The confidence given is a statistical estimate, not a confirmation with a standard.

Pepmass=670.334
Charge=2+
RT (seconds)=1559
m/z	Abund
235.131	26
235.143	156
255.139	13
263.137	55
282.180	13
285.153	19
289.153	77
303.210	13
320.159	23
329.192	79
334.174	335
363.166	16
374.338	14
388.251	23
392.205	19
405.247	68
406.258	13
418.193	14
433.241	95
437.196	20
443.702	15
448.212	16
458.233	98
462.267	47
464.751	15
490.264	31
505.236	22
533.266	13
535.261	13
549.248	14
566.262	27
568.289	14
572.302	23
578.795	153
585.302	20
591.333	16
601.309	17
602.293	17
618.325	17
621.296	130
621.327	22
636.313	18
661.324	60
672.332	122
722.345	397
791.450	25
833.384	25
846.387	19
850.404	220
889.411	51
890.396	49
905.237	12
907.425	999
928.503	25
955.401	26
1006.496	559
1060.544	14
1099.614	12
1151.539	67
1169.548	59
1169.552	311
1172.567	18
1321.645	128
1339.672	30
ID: GIYVGQTYEGPR (confident)
Explained intensity: 77% | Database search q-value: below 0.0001 | Precursor neutral mass: 1338.653 Da | Cleavage: one end was not made by the enzyme
Fragment annotation:
235.143  internal YV-CO
263.137  internal YV
285.153  internal VGQ
320.159  internal YVG
329.192  y3
334.174  b3
405.247  a4
433.241  b4
458.233  y4
462.267  a5
490.264  b5
618.325  b6
621.296  y5
661.324  prec-H2O²⁺
722.345  y6
833.384  y7-NH3
850.404  y7
889.411  y8-H2O
890.396  y8-NH3
907.425  y8
1006.496  y9
1151.539  y10-H2O
1169.552  y10

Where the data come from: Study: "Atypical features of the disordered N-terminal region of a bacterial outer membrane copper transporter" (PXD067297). The sample is from Caulobacter vibrioides NA1000. Sample conditions: strain: NA1000; medium: PYE. The protein sample was treated with trypsin for digestion. Data were collected on timsTOF Pro.